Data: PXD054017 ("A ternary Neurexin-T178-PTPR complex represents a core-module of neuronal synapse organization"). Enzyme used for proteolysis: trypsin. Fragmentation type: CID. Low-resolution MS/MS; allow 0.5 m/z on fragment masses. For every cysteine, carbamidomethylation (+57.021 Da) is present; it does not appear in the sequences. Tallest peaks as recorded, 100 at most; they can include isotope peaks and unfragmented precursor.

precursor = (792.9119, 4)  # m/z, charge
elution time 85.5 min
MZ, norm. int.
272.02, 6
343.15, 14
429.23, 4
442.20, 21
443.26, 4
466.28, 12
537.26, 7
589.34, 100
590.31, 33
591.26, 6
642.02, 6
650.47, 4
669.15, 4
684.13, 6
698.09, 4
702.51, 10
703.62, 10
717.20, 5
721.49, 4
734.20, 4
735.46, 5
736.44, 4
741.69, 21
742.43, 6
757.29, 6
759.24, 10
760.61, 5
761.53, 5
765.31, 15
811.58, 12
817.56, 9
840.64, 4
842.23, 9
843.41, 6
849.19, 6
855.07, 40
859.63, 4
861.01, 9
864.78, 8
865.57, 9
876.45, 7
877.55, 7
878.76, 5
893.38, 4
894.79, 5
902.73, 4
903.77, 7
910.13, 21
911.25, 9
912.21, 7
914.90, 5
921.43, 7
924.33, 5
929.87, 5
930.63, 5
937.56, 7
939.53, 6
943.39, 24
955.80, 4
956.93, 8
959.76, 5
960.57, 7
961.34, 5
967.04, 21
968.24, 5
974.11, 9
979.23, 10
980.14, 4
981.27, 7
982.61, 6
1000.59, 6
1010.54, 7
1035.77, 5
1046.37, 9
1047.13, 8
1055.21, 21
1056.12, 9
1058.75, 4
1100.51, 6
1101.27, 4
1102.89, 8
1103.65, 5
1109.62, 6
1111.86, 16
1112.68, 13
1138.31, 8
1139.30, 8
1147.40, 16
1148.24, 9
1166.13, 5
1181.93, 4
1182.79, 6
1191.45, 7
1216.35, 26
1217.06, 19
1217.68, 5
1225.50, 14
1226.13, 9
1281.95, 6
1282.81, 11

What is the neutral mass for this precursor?
3167.618 Da, the result of (m/z minus 1.00728) times 4.

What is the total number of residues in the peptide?
It contains 28 residues.

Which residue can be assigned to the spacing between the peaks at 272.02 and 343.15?
Here the gap is 71.13, a match for alanine (A) with its residue mass of 71.04.

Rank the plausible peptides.
TMTIYFDQVLVNIGNHFDLASSIFVAPR
Confidence: almost certain, 99%

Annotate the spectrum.
y5	589.34
b15^2+	855.07
y5 isotope	590.31
y4	442.20
b18^2+	1055.21
b19^2+	1111.86
b20^2+	1147.40
y3	343.15
y18^2+	979.23
y6	702.51
b20-H2O^2+	1138.31
y8	876.45
y2	272.02
b6	757.29
y19^2+	1035.77
y4 isotope	443.26
b4-H2O	429.23

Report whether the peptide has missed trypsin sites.
No, none.